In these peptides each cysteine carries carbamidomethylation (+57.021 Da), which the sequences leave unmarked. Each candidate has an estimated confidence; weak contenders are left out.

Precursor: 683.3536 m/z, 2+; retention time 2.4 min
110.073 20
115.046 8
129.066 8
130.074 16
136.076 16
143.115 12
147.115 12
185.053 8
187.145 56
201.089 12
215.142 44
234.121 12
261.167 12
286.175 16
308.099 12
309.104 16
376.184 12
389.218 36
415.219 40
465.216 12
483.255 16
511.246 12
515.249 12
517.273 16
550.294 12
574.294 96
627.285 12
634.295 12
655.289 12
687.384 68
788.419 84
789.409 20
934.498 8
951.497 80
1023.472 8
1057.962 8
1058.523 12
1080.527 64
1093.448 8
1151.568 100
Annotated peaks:
mz,ion
147.12,y1 +K
389.22,y4 +GAN
517.27,y5 +Q
574.29,y6 +G
687.38,y7 +L
788.42,y8 +T
951.50,y9 +Y
1080.53,y10 +E
1151.57,y11 +A
215.14,b2 +TL
286.18,b3 +A
415.22,b4 +E
187.15,a2
129.07,int GA
201.09,int AE
136.08,imm Y
Interpretation: TLAEYTLGQGANK
How sure: 99%
Lower-ranked matches: nothing close
Formula: C59H96N16O21 | Monoisotopic mass: 1364.6936 Da | Explained intensity: 72% | Cleavages seen: 9 of 12 | Measured neutral mass: 1364.693 Da

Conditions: Proteins were digested with trypsin. Acquisition was done on TripleTOF 5600.